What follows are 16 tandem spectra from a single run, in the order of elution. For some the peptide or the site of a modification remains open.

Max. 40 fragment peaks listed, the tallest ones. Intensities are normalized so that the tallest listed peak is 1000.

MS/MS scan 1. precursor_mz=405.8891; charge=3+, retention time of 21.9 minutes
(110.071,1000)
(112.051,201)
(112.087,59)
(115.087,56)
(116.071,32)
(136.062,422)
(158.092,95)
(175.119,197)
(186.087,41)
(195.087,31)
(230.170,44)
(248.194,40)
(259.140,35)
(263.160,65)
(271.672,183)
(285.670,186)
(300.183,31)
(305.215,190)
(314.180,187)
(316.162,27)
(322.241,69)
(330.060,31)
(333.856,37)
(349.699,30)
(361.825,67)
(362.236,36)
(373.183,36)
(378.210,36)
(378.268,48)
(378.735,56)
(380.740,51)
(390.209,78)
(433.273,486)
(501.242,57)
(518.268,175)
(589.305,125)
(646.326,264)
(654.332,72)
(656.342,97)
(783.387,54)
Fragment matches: 175.119 = y1 +R, 390.209 = y4 +GGT, 518.268 = y6 +GA, 589.305 = y7 +A, 646.326 = y8 +G, 783.387 = y9 +H, 433.273 = b1 +(tmtpro)-Q, 285.670 = b2^2 +H, 314.180 = b3^2 +G, 349.699 = b4^2 +A, 378.210 = b5^2 +G, 158.092 = y1-NH3, 259.140 = y2-NH3, 316.162 = y3-NH3, 373.183 = y4-NH3, 501.242 = y6-NH3, 186.087 = GAG internal, 195.087 = HG internal, 110.071 = H immonium, 112.087 = R-NH3 immonium, 305.215 = whole tag
Assignment: (tmtpro)-QHGAGAGGTR
How sure: secure, 99%
Next best: n/a
Modified residues: a TMTpro tag on the N-terminus; Chemical formula: C43[13C]7H83N17[15N]2O16; Monoisotopic mass: 1214.6441 Da; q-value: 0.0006; Measured neutral mass: 1214.645 Da; Residues the ladder does not order: G7-T9

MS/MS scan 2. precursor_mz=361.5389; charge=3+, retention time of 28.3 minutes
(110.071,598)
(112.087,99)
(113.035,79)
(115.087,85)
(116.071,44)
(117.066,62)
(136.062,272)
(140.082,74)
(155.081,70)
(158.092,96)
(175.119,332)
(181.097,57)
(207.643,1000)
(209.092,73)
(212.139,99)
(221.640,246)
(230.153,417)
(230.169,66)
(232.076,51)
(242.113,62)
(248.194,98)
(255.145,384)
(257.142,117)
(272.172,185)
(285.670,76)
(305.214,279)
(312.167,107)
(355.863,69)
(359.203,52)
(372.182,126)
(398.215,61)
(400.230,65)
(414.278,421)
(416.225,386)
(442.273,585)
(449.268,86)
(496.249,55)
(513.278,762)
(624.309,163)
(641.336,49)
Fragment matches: 175.119 = y1 +R, 272.172 = y2 +P, 359.203 = y3 +S, 416.225 = y4 +G, 513.278 = y5 +P, 257.142 = y5^2, 641.336 = y6 +Q, 442.273 = b1 +(tmtpro)-H, 221.640 = b1^2, 285.670 = b2^2 +Q, 158.092 = y1-NH3, 255.145 = y2-NH3, 398.215 = y4-H2O, 496.249 = y5-NH3, 624.309 = y6-NH3, 312.167 = y6-H2O^2, 414.278 = a1, 355.863 = precursor-NH3^3, 155.081 = PG internal, 242.113 = PGS internal, 110.071 = H immonium, 112.087 = R-NH3 immonium, 305.214 = whole tag
Assignment: (tmtpro)-HQPGSPR
How sure: secure, 99%
Next best: n/a
Modified residues: a TMTpro tag on the N-terminus; Chemical formula: C40[13C]7H76N14[15N]2O13; Monoisotopic mass: 1081.5953 Da; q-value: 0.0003; Measured neutral mass: 1081.595 Da; Residues the ladder does not order: none

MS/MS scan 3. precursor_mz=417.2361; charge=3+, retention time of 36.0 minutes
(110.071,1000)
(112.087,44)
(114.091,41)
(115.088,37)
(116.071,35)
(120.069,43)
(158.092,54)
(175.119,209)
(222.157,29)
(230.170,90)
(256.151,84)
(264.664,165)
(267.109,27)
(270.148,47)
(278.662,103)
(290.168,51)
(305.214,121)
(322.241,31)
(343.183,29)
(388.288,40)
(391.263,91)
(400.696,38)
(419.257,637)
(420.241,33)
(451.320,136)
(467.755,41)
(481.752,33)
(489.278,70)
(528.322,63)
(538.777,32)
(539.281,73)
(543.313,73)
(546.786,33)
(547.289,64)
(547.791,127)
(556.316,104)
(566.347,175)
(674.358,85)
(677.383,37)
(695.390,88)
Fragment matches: 175.119 = y1 +R, 489.278 = y5, 674.358 = y8 +GGA, 420.241 = b1 +(tmtpro)-D, 481.752 = b8^2, 158.092 = y1-NH3, 112.087 = R-NH3 immonium, 305.214 = whole tag
Assignment: (tmtpro)-DRGGAGGSLR
How sure: probable, 90%
Next best: n/a
Modified residues: a TMTpro tag on the N-terminus; Chemical formula: C44[13C]7H89N17[15N]2O17; Monoisotopic mass: 1248.6859 Da; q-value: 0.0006; Measured neutral mass: 1248.686 Da; Residues the ladder does not order: G3-A5, G6-S8

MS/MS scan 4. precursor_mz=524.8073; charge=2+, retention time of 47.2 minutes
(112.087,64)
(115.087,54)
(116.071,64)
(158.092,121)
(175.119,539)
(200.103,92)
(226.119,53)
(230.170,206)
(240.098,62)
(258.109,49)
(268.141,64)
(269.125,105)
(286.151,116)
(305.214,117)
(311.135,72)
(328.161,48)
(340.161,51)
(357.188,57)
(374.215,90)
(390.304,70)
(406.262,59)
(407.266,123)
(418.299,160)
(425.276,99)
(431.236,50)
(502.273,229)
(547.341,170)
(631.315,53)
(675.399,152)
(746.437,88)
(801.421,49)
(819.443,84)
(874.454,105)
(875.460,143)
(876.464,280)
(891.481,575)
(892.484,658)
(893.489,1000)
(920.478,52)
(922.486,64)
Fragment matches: 175.119 = y1 +R, 374.215 = y3 +AQ, 431.236 = y4 +G, 675.399 = b4, 746.437 = b5 +A, 158.092 = y1-NH3, 286.151 = y2-NH3, 357.188 = y3-NH3, 112.087 = R-NH3 immonium, 305.214 = whole tag
Assignment: (tmtpro)-AIEGAQR
How sure: favoured, 70%
Next best: (tmtpro)-IAEGAQR (outside chance, 25%)
These differ by one swap of neighbours.
Measured neutral mass: 1047.600 Da

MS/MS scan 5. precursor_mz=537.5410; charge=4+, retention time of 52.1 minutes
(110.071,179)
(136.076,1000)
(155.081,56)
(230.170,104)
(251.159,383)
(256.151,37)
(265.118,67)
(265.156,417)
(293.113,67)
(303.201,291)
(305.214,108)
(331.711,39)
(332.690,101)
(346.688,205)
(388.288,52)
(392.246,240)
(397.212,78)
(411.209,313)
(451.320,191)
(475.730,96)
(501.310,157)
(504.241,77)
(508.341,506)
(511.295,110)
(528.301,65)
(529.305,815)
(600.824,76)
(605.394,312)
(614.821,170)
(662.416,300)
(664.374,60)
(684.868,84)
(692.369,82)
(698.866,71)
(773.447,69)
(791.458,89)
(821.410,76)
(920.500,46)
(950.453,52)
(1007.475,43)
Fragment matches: 451.320 = y1 +K(tmtpro), 508.341 = y2 +G, 397.212 = y16^4, 614.821 = b12^2, 698.866 = b14^2 +PA, 305.214 = whole tag
Assignment: (tmtpro)-AEGGGGGGRPGAPAAGDGK(tmtpro)
How sure: uncertain, 60%
Next best: other (uncertain, 40%)
Measured neutral mass: 2146.135 Da
Likely interfering peptide: (tmtpro)-SHYEEGPGK(tmtpro) (3+), giving 529.305 = b2, 605.394 = y3, 662.416 = y4, 692.369 = b3, 791.458 = y5, 821.410 = b4, 920.500 = y6, 950.453 = b5, 1007.475 = b6

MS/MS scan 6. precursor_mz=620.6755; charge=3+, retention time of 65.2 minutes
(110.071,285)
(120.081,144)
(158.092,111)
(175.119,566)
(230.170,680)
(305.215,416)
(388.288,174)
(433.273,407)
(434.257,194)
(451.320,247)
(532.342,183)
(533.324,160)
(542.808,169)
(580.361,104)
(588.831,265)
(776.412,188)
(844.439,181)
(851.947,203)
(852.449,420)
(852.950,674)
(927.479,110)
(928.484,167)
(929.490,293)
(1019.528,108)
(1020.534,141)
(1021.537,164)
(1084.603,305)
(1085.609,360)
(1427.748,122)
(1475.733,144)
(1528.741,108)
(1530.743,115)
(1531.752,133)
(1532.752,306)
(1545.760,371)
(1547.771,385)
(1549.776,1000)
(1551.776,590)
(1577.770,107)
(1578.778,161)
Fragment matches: 175.119 = y1 +R, 1084.603 = y6, 542.808 = y6^2, 1427.748 = y9 +VED, 433.273 = b1 +(tmtpro)-Q, 532.342 = b2 +V, 776.412 = b4 +ED, 158.092 = y1-NH3, 120.081 = F immonium, 305.215 = whole tag, 1085.609 = y6 iso1
Assignment: (tmtpro)-QVEDEK(tmtpro)NSFR
How sure: probable, 90%
Next best: n/a
Modified residues: a TMTpro tag on the N-terminus and a TMTpro tag on K6; Chemical formula: C68[13C]14H132N18[15N]4O26; Monoisotopic mass: 1859.0034 Da; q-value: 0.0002; Measured neutral mass: 1859.005 Da; Residues the ladder does not order: E3-D4, E5-F9

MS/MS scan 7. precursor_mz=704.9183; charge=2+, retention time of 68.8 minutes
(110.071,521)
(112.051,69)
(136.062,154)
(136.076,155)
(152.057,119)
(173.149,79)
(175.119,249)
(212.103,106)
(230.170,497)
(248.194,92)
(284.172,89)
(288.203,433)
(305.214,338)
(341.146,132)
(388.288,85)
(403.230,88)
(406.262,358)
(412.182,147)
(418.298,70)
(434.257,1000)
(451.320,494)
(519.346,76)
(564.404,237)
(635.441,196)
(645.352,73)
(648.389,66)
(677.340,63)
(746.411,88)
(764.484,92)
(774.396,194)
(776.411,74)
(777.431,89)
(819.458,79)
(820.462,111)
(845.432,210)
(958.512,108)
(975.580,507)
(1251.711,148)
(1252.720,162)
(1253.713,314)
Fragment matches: 451.320 = y1 +K(tmtpro), 564.404 = y2 +L, 635.441 = y3 +A, 764.484 = y4 +E, 975.580 = y6 +PN, 434.257 = b1 +(tmtpro)-E, 645.352 = b3 +PN, 774.396 = b4 +E, 845.432 = b5 +A, 958.512 = b6 +L, 406.262 = a1, 212.103 = PN internal, 341.146 = PNE internal, 412.182 = PNEA internal, 305.214 = whole tag
Assignment: (tmtpro)-EPNEALK(tmtpro)
How sure: secure, 99%
Next best: n/a
Modified residues: a TMTpro tag on the N-terminus and a TMTpro tag on K7; Chemical formula: C50[13C]14H107N11[15N]4O19; Monoisotopic mass: 1407.8219 Da; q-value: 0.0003; Measured neutral mass: 1407.822 Da; Residues the ladder does not order: P2-N3

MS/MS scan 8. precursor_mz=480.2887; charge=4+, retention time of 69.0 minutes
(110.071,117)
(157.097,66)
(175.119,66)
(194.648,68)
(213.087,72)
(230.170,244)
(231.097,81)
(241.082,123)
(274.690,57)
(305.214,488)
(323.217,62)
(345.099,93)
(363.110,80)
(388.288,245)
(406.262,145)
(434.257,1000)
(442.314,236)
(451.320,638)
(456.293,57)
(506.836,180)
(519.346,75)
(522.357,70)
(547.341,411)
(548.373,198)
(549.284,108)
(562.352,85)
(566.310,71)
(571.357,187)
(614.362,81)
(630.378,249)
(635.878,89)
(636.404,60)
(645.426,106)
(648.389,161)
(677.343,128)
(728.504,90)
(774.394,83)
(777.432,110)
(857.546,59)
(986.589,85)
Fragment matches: 451.320 = y1 +K(tmtpro), 442.314 = y2^2 +K(tmtpro), 506.836 = y3^2 +E, 571.357 = y4^2 +E, 635.878 = y5^2 +E, 434.257 = b1 +(tmtpro)-E, 547.341 = b2 +L, 648.389 = b3 +T, 777.432 = b4 +E, 562.352 = y4-H2O^2, 630.378 = b3-H2O, 406.262 = a1, 519.346 = a2, 213.087 = TE-H2O internal, 231.097 = TE internal, 305.214 = whole tag
Assignment: (tmtpro)-ELTEEEK(tmtpro)K(tmtpro)
How sure: secure, 99%
Next best: n/a
Modified residues: a TMTpro tag on the N-terminus, a TMTpro tag on K7 and a TMTpro tag on K8; Chemical formula: C66[13C]21H147N13[15N]6O27; Monoisotopic mass: 1917.1240 Da; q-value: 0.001; Measured neutral mass: 1917.126 Da; Residues the ladder does not order: none

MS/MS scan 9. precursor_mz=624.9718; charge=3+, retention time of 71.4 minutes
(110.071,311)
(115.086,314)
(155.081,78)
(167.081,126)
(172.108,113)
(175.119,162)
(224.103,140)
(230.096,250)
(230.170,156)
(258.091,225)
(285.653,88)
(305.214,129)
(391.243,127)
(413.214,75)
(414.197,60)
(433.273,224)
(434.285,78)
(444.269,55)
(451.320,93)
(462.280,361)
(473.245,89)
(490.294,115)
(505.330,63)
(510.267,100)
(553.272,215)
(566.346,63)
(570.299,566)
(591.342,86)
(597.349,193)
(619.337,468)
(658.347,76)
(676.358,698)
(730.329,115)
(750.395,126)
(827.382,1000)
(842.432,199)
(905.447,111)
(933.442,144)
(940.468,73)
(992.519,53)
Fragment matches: 175.119 = y1 +R, 473.245 = y4 +PNS, 570.299 = y5 +P, 285.653 = y5^2, 730.329 = y6 +C(cam), 827.382 = y7 +P, 414.197 = y7^2, 940.468 = y8 +L, 433.273 = b1 +(tmtpro)-Q, 490.294 = b2 +G, 619.337 = b3 +E, 676.358 = b4 +G, 933.442 = b6 +PC(cam), 553.272 = y5-NH3, 658.347 = b4-H2O, 591.342 = a3, 905.447 = a6, 155.081 = GP internal, 230.096 = PC(cam)-CO internal, 258.091 = PC(cam) internal, 305.214 = whole tag
Assignment: (tmtpro)-QGEGPC(cam)LPC(cam)PPNSR
How sure: secure, 99%
Next best: n/a
Modified residues: a TMTpro tag on the N-terminus, carbamidomethylation on C6 and carbamidomethylation on C9; Chemical formula: C71[13C]7H126N22[15N]2O25S2; Monoisotopic mass: 1871.8943 Da; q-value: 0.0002; Measured neutral mass: 1871.894 Da; Residues the ladder does not order: P5-C6, P11-S13

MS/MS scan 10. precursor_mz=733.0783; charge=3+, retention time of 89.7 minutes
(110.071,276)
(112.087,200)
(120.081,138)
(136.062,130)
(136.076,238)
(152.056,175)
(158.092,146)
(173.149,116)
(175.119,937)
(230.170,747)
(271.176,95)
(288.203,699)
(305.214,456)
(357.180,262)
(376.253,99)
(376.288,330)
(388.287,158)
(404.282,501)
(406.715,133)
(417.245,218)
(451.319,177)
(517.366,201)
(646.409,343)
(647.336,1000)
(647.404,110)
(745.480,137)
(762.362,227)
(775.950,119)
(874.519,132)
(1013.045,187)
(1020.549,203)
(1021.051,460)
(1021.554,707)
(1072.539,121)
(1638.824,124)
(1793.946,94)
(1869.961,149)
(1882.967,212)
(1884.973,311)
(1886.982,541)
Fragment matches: 175.119 = y1 +R, 288.203 = y2 +L, 417.245 = y3 +E, 647.336 = y5 +TE, 762.362 = y6 +D, 1793.946 = y12, 404.282 = b1 +(tmtpro)-V, 517.366 = b2 +L, 646.409 = b3 +E, 745.480 = b4 +V, 874.519 = b5 +E, 775.950 = b8^2 +K(tmtpro)ED, 158.092 = y1-NH3, 271.176 = y2-NH3, 376.288 = a1, 112.087 = R-NH3 immonium, 305.214 = whole tag
Assignment: (tmtpro)-VLEVEK(tmtpro)EDTEELR
How sure: secure, 99%
Next best: n/a
Modified residues: a TMTpro tag on the N-terminus and a TMTpro tag on K6; Chemical formula: C83[13C]14H163N19[15N]4O33; Monoisotopic mass: 2196.2135 Da; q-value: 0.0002; Measured neutral mass: 2196.213 Da; Residues the ladder does not order: K6-E7, T9-E10

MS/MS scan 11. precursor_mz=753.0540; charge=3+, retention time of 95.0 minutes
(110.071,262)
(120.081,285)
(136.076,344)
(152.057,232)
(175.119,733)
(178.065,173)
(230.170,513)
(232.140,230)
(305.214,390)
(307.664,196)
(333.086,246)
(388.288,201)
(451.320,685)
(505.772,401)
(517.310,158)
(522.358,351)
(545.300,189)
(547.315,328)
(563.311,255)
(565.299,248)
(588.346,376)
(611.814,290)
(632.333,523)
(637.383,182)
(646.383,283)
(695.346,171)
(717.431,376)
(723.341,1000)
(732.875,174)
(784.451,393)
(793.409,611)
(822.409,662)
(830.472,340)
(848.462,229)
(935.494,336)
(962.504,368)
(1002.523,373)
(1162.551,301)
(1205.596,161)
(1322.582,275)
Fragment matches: 175.119 = y1 +R, 505.772 = y9^2, 611.814 = y11^2 +PD, 732.875 = y13^2 +LE, 565.299 = b2 +(tmtpro)-ME, 793.409 = b4 +LD, 1205.596 = y11-NH3, 136.076 = Y immonium, 305.214 = whole tag
Assignment: (tmtpro)-MELDLEPDTSYGGTLRR
How sure: probable, 90%
Next best: n/a
Modified residues: a TMTpro tag on the N-terminus; Chemical formula: C90[13C]7H158N24[15N]2O33S; Monoisotopic mass: 2256.1381 Da; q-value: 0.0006; Measured neutral mass: 2256.140 Da; Residues the ladder does not order: M1-E2, L3-D4, L5-E6, P7-D8, T9-R16

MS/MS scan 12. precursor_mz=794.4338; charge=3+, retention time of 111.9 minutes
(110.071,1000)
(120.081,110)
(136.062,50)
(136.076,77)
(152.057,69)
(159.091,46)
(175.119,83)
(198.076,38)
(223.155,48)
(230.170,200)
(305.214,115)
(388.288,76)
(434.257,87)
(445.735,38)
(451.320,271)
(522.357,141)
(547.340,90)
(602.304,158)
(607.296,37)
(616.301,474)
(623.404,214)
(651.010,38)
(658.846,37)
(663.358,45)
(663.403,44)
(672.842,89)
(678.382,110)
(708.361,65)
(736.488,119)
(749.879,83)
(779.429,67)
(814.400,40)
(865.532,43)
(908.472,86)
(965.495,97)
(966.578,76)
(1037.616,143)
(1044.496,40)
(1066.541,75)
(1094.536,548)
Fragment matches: 451.320 = y1 +K(tmtpro), 522.357 = y2 +A, 623.404 = y3 +T, 736.488 = y4 +I, 865.532 = y5 +E, 966.578 = y6 +T, 1037.616 = y7 +A, 434.257 = b1 +(tmtpro)-E, 547.340 = b2 +L, 678.382 = b3 +M, 779.429 = b4 +T, 908.472 = b5 +E, 965.495 = b6 +G, 1094.536 = b7 +E, 616.301 = b8^2 +H, 672.842 = b9^2 +I, 708.361 = b10^2 +A, 607.296 = b8-H2O^2, 749.879 = b11-H2O^2, 814.400 = b12-H2O^2, 1066.541 = a7, 110.071 = H immonium, 305.214 = whole tag
Assignment: (tmtpro)-ELMTEGEHIATEITAK(tmtpro)
How sure: secure, 99%
Next best: n/a
Modified residues: a TMTpro tag on the N-terminus and a TMTpro tag on K16; Chemical formula: C91[13C]14H175N21[15N]4O34S; Monoisotopic mass: 2380.2805 Da; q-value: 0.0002; Measured neutral mass: 2380.280 Da; Residues the ladder does not order: none

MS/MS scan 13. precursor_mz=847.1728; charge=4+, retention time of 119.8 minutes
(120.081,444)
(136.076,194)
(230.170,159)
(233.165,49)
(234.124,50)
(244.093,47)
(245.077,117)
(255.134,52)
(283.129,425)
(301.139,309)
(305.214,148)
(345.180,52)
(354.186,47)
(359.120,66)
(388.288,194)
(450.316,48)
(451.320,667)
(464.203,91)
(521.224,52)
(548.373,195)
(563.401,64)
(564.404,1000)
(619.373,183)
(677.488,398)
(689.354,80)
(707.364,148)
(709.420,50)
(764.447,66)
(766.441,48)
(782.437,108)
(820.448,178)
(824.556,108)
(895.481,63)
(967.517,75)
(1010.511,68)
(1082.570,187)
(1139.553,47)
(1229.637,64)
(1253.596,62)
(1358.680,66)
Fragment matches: 451.320 = y1 +K(tmtpro), 548.373 = y2 +P, 764.447 = y4 +SE, 707.364 = b4, 820.448 = b5 +L, 967.517 = b6 +F, 1358.680 = y9-H2O, 689.354 = b4-H2O, 359.120 = DQD internal, 120.081 = F immonium, 305.214 = whole tag
Assignment: (tmtpro)-NSNSLFTLDELIDQDDC(cam)ISHSEPK(tmtpro)
How sure: probable, 90%
Next best: n/a
Modified residues: a TMTpro tag on the N-terminus, carbamidomethylation on C17 and a TMTpro tag on K24; Chemical formula: C132[13C]14H231N33[15N]4O52S; Monoisotopic mass: 3384.6641 Da; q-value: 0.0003; Measured neutral mass: 3384.662 Da; Residues the ladder does not order: N1-S4, T7-H20, S21-E22

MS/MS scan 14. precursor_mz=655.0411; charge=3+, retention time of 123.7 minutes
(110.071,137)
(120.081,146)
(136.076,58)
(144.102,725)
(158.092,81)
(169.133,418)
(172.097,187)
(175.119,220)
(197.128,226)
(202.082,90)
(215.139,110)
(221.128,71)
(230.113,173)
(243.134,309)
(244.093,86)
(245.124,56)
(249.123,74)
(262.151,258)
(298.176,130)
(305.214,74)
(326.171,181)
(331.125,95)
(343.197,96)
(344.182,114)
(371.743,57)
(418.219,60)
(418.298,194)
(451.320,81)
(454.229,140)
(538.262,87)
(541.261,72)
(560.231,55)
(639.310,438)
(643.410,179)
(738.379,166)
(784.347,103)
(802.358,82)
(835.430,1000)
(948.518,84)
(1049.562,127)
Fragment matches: 175.119 = y1 +R, 948.518 = y8, 418.298 = b1 +(tmtpro)-L, 643.410 = b3 +PQ, 158.092 = y1-NH3, 120.081 = F immonium, 305.214 = whole tag
Assignment: (tmtpro)-LPQVAMATGQVLFQR
How sure: probable, 90%
Next best: n/a
Modified residues: a TMTpro tag on the N-terminus; Chemical formula: C82[13C]7H148N22[15N]2O23S; Monoisotopic mass: 1962.1045 Da; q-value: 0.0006; Measured neutral mass: 1962.101 Da; Residues the ladder does not order: P2-Q3, V4-A7, T8-Q14

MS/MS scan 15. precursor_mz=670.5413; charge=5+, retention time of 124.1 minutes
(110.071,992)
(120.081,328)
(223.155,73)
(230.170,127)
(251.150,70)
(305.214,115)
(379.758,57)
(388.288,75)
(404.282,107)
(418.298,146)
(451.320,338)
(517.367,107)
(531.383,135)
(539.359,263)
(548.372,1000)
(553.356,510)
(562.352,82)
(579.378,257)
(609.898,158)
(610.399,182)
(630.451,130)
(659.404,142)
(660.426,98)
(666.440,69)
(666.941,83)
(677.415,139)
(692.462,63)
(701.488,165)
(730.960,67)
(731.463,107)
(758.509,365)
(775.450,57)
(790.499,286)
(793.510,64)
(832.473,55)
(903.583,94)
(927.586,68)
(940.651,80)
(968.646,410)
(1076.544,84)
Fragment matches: 451.320 = y1 +K(tmtpro), 579.378 = y2 +Q, 692.462 = y3 +I, 793.510 = y4 +T, 418.298 = b1 +(tmtpro)-L, 531.383 = b2 +L, 660.426 = b3 +E, 775.450 = b4 +D, 832.473 = b5 +G, 1076.544 = b7 +ED, 562.352 = y2-NH3, 666.941 = precursor-H2O^5, 120.081 = F immonium, 305.214 = whole tag
Assignment: (tmtpro)-LLEDGEDFNLGDALDSSNSMQTIQK(tmtpro)
How sure: probable, 90%
Next best: n/a
Modified residues: a TMTpro tag on the N-terminus and a TMTpro tag on K25; Chemical formula: C130[13C]14H232N32[15N]4O52S; Monoisotopic mass: 3347.6688 Da; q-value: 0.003; Measured neutral mass: 3347.670 Da; Residues the ladder does not order: E6-D7, F8-Q21
Likely interfering peptide: (tmtpro)-VLLAGPLHILEPK(tmtpro) (3+), giving 517.367 = b2, 548.372 = y2, 630.451 = b3, 677.415 = y3, 701.488 = b4, 758.509 = b5, 790.499 = y4, 903.583 = y5, 968.646 = b7

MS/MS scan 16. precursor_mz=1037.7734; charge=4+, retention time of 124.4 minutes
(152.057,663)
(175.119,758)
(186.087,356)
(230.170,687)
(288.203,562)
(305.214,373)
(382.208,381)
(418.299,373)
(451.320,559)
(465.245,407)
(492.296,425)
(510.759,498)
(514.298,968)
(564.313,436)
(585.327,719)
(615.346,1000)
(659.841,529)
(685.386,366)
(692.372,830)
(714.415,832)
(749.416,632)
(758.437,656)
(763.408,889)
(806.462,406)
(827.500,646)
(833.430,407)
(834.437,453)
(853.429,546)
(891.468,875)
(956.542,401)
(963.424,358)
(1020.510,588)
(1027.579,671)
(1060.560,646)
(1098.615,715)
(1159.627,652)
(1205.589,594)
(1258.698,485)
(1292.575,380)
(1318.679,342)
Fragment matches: 175.119 = y1 +R, 288.203 = y2 +I, 514.298 = y4 +PE, 615.346 = y5 +T, 714.415 = y6 +V, 827.500 = y7 +I, 956.542 = y8 +E, 1027.579 = y9 +A, 1098.615 = y10 +A, 465.245 = b1 +(tmtpro)-C(cam), 564.313 = b2 +V, 692.372 = b3 +Q, 763.408 = b4 +A, 891.468 = b5 +Q, 1020.510 = b6 +E, 1205.589 = b8 +GQ, 1318.679 = b9 +L, 186.087 = GQ internal, 305.214 = whole tag
Assignment: (tmtpro)-C(cam)VQAQEGQLTTQGLMPLGSQESSDSLAAEIVTPEIR
How sure: probable, 90%
Next best: n/a
Modified residues: a TMTpro tag on the N-terminus and carbamidomethylation on C1; Chemical formula: C168[13C]7H292N46[15N]2O63S2; Monoisotopic mass: 4147.0738 Da; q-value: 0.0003; Measured neutral mass: 4147.064 Da; Residues the ladder does not order: G7-Q8, T10-L26, P33-E34

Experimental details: Species sampled: Homo sapiens. For digestion, trypsin was used. Which instrument and fragmentation? Orbitrap Exploris 480 and HCD.